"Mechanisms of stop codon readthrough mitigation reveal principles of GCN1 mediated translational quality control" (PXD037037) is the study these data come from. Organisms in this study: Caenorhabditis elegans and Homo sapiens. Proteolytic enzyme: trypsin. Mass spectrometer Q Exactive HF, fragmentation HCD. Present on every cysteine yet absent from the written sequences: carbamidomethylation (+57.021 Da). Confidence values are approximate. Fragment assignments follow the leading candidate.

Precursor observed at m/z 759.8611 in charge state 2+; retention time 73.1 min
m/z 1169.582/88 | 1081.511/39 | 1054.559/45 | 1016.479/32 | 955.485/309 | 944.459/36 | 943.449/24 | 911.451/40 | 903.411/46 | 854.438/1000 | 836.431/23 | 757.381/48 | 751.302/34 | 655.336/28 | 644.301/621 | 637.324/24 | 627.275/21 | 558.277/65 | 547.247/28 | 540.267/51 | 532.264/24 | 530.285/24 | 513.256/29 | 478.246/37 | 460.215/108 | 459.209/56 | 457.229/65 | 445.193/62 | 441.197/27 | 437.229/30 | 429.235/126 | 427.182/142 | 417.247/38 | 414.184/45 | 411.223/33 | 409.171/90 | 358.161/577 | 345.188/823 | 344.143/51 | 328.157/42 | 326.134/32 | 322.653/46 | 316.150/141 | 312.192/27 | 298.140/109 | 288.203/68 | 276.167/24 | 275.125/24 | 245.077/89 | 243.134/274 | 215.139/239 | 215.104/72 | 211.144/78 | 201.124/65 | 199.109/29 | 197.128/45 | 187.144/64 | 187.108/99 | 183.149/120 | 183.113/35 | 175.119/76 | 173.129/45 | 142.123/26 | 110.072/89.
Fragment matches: y1 +R = 175.119, y2 +T = 276.167, y6 = 751.302, b2 +IE = 243.134, b3 +D = 358.161, b4 +V = 457.229, b5 +T = 558.277, b6 +P = 655.336, b5-H2O = 540.267, b6-H2O = 637.324, a2 = 215.139, a4 = 429.235, a5 = 530.285, internal DVT-H2O = 298.140, internal TPI = 312.192, internal DVT = 316.150, internal EDV-H2O = 326.134, internal EDV = 344.143, internal PIP(+15.99)S = 411.223, internal EDVT = 445.193
Sequences that fit:
#1 IEDVTPIP(+15.99)SDCTR [70%]